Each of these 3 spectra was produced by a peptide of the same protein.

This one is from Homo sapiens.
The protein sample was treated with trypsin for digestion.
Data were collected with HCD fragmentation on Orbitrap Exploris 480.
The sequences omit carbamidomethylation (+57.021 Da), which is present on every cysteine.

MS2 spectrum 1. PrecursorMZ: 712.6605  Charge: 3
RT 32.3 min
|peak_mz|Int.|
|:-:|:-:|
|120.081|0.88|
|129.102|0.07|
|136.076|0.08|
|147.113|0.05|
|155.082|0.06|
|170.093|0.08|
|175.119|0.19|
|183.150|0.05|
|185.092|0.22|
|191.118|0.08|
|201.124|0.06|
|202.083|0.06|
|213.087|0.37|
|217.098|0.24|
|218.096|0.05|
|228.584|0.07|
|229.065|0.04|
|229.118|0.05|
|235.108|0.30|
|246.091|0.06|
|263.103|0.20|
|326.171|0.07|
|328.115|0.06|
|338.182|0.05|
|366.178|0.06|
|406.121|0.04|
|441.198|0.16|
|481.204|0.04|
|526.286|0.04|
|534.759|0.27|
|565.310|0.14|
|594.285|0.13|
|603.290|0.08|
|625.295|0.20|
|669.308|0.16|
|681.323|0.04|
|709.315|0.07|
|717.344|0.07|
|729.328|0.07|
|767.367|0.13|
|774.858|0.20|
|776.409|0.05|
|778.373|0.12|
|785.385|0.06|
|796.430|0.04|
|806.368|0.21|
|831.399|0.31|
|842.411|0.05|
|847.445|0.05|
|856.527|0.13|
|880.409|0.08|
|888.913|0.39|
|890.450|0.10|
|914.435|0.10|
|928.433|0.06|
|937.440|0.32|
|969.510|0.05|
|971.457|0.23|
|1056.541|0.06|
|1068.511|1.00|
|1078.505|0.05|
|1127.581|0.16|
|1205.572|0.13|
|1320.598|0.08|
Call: FDPDLDLDHPGFSDQVYR (firm)
Annotation: {"F immonium": 120.081, "Y immonium": 136.076, "PG internal": 155.082, "y1": 175.119, "DP-CO internal": 185.092, "DL-CO internal": 201.124, "DP internal": 213.087, "DL internal": 229.118, "a2": 235.108, "b2": 263.103, "PDL internal": 326.171, "DPD internal": 328.115, "y2": 338.182, "LDH internal": 366.178, "DPDL internal": 441.198, "DLDH internal": 481.204, "y9^2+": 534.759, "y4": 565.310, "y10-H2O^2+": 594.285, "y10^2+": 603.290, "y16^3+": 625.295, "PDLDLD internal": 669.308, "y12^2+": 717.344, "y6": 767.367, "y13^2+": 774.858, "y14^2+": 831.399, "y15^2+": 888.913, "y7": 914.435, "y16-H2O^2+": 928.433, "y16^2+": 937.440, "y8": 971.457, "y9": 1068.511, "y10": 1205.572, "y11": 1320.598}

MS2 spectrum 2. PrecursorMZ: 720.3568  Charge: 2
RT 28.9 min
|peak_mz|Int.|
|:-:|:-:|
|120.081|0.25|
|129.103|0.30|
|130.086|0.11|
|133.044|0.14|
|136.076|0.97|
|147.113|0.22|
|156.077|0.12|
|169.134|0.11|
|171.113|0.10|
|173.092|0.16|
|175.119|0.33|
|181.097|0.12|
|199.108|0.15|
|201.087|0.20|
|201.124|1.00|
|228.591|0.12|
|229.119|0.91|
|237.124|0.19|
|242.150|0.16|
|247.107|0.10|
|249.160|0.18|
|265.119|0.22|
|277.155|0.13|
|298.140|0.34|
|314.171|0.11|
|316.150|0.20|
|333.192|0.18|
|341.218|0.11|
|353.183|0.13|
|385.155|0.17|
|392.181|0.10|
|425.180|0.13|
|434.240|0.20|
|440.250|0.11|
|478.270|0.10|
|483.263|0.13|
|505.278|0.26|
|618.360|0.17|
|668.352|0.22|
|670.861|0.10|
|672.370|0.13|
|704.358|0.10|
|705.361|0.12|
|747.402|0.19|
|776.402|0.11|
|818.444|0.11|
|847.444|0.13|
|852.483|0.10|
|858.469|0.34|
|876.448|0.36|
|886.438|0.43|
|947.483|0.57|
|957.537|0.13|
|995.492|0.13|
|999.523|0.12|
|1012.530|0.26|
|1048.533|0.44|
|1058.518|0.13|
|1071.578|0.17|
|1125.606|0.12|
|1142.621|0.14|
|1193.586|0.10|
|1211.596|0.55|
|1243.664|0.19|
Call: VEYTAEEIATWK (firm)
Annotation: {"y1-H2O": 129.103, "y1-NH3": 130.086, "Y immonium": 136.076, "y1": 147.113, "TA internal": 173.092, "AE internal": 201.087, "a2": 201.124, "b2": 229.119, "YT-CO internal": 237.124, "YT-H2O internal": 247.107, "YT internal": 265.119, "EIA internal": 314.171, "y2": 333.192, "b3": 392.181, "y3": 434.240, "y4": 505.278, "y5": 618.360, "y6": 747.402, "y7": 876.448, "y8": 947.483, "y9": 1048.533, "y10-H2O": 1193.586, "y10": 1211.596}

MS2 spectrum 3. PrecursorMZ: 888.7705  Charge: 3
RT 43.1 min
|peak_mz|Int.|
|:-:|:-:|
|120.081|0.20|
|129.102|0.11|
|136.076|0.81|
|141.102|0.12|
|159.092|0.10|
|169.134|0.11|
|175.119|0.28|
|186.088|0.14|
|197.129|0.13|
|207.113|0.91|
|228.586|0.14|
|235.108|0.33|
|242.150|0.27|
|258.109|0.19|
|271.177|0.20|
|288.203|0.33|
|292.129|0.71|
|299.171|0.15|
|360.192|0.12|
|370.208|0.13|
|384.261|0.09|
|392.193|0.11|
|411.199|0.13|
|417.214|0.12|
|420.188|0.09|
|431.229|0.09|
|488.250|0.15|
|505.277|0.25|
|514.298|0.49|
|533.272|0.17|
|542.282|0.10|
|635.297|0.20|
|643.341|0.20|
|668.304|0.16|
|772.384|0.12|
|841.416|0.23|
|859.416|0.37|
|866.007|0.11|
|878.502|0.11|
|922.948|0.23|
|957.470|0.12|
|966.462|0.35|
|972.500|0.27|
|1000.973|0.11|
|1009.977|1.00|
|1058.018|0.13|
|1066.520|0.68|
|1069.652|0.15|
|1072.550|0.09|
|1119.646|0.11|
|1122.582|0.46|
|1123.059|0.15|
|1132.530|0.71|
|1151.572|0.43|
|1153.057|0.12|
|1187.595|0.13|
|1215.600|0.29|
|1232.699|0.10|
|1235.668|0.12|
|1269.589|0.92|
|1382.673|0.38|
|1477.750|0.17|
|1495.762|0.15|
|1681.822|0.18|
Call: AYGAGLLSSYGELLHCLSEEPEIR (firm)
Annotation: {"Y immonium": 136.076, "y1": 175.119, "GAG internal": 186.088, "a2": 207.113, "b2": 235.108, "AGL internal": 242.150, "y2-NH3": 271.177, "y2": 288.203, "b3": 292.129, "GAGL internal": 299.171, "a5": 392.193, "b5": 420.188, "a6": 505.277, "y4": 514.298, "b6": 533.272, "y10^2+": 635.297, "y5": 643.341, "y6": 772.384, "y14^2+": 841.416, "y7": 859.416, "y15^2+": 922.948, "y16^2+": 966.462, "y8": 972.500, "y17-H2O^2+": 1000.973, "y17^2+": 1009.977, "y18^2+": 1066.520, "y19^2+": 1123.059, "y9": 1132.530, "y20^2+": 1151.572, "y22^2+": 1215.600, "y10": 1269.589, "y11": 1382.673, "y12-H2O": 1477.750, "y12": 1495.762, "y14": 1681.822}

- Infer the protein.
  Tyrosine 3-monooxygenase (TH, P07101).

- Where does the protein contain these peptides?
  FDPDLDLDHPGFSDQVYR (214-231), VEYTAEEIATWK (253-264), AYGAGLLSSYGELLHCLSEEPEIR (418-441).

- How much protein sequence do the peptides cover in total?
  Out of 528 residues, 54; that is 10%.